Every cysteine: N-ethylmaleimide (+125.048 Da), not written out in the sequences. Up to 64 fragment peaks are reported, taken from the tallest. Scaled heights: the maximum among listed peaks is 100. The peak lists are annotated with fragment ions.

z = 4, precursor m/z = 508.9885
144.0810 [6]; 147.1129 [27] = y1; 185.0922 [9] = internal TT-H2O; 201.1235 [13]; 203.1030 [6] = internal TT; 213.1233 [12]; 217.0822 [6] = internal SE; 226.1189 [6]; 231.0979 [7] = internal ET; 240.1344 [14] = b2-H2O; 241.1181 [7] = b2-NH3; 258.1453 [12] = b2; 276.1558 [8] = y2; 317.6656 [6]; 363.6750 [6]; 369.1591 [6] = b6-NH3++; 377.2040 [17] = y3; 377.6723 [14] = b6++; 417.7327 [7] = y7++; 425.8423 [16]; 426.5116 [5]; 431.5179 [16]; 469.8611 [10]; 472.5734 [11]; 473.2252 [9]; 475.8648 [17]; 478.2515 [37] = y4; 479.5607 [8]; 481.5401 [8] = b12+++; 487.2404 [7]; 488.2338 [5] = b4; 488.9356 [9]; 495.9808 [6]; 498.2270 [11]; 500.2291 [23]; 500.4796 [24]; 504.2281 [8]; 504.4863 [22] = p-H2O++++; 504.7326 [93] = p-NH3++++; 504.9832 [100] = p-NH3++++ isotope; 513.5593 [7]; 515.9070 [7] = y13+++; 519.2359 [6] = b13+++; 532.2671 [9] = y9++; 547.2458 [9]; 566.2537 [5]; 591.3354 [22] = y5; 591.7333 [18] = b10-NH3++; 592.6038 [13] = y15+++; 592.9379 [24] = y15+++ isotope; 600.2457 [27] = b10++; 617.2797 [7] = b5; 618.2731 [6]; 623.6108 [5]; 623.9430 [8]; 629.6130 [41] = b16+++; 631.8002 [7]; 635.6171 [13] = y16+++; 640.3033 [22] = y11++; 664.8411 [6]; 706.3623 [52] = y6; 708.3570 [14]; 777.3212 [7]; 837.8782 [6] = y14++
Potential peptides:
1. KETEEHSENDKDLTTEK [99%]
Molecular formula: C82H133N23O37
Monoisotopic mass: 2031.9233 Da
Mass error: +0.8 ppm
Matched intensity: 69%
Cleavages seen: 14 of 16
Species: Drosophila melanogaster
Order taken from the database: S7-E8, N9-D10

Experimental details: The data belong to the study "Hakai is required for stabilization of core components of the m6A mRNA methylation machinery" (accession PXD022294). Taxonomy: Drosophila melanogaster. Conditions of this sample: strain: S2R+; material: cells; genotype: control knockdown (lacZ dsRNA). Protein digestion was performed with trypsin. The peptide ions were fragmented by HCD; the mass spectrometer was Q Exactive Plus.